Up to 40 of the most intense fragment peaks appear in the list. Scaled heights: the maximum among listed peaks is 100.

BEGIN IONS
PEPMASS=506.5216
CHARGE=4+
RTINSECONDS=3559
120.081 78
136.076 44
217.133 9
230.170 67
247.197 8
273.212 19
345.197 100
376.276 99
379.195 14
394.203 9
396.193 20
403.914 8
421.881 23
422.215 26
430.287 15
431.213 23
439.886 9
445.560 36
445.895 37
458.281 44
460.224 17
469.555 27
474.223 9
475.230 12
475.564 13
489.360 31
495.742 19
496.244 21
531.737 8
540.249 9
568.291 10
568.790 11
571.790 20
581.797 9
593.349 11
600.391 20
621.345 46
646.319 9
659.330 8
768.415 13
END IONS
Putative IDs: {"[TMT6plex]-DIYFLPFQDQLK[TMT6plex], carrying a calcium ion in place of two protons (+37.947 Da) at an undetermined site": "fairly high"}
Protein: von Willebrand factor A domain-containing protein 8 (Vwa8, Q8CC88)
Residues: 264-275
Organism: Mus musculus
Precursor neutral mass: 2022.057 Da
Interpreted peaks: b1 345.20; y1 376.28; F immonium 120.08; intact tag 230.17; b3 621.35; b2 458.28; Y immonium 136.08; y2 489.36; y3-NH3 600.39; y7++ 571.79; a2 430.29; b4 768.42; a3 593.35

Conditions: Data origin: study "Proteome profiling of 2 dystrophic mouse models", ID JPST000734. The biological source of the sample is Mus musculus. Sample conditions: strain: C57BL/6 background; material: tibialis anterior muscle; health: mixed: healthy and Duchenne muscular dystrophy models; time: 16 weeks of age; multiplexed genotypes: wild type, mdx, mdx52 (3 mice each); fraction: IEF fraction 24. Digestion: trypsin. Instrument: Q Exactive, HCD.